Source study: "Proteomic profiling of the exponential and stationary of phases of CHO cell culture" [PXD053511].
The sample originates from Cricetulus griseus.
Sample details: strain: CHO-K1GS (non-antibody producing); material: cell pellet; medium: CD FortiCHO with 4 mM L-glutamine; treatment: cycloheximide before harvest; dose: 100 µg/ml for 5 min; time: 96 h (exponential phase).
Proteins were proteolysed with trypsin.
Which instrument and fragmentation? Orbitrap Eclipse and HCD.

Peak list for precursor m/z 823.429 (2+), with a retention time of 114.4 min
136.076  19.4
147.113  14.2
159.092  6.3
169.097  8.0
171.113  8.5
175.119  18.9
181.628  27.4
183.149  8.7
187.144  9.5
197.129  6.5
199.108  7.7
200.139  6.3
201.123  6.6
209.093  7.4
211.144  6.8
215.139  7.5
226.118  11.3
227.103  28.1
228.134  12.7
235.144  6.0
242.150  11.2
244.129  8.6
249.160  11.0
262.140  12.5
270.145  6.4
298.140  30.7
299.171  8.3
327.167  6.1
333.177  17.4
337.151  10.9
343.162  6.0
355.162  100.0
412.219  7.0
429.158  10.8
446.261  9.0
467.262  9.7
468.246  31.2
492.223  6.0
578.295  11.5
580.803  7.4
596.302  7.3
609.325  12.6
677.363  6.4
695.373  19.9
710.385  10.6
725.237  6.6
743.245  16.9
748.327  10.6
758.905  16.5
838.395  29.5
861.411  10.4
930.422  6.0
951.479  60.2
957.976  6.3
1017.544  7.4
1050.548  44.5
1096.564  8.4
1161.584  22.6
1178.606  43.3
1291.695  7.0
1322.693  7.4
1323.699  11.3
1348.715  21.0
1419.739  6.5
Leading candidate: T[Formyl]PAGLQVLNDYLADK
Probability: 0.50
Next best: [Formyl]-TPAGLQVLNDYLADK (confidence 0.40)
Precursor neutral mass: 1644.843 Da
Peak assignments, assuming the first:
ion	m/z
imm(Y)	136.076
y_1+	147.113
internal PA	169.097
internal GL	171.113
a_2+	199.108
internal QV-CO	200.139
b_2-H2O+	209.093
internal PAG	226.118
b_2+	227.103
internal QV	228.134
internal LQ	242.150
y_2-H2O+	244.129
y_2+	262.140
a_3+	270.145
b_3+	298.140
internal GLQ	299.171
a_4+	327.167
y_3+	333.177
b_4-H2O+	337.151
internal LND	343.162
b_4+	355.162
y_4+	446.261
internal PAGLQ	467.262
b_5+	468.246
b_6-H2O+	578.295
y_10-H2O++	580.803
b_6+	596.302
y_5+	609.325
b_7-H2O+	677.363
b_7+	695.373
y_13++	710.385
y_14++	758.905
y_7+	838.395
y_8+	951.479
y_9+	1050.548
y_10-NH3+	1161.584
y_10+	1178.606
y_11+	1291.695
y_12+	1348.715
y_13+	1419.739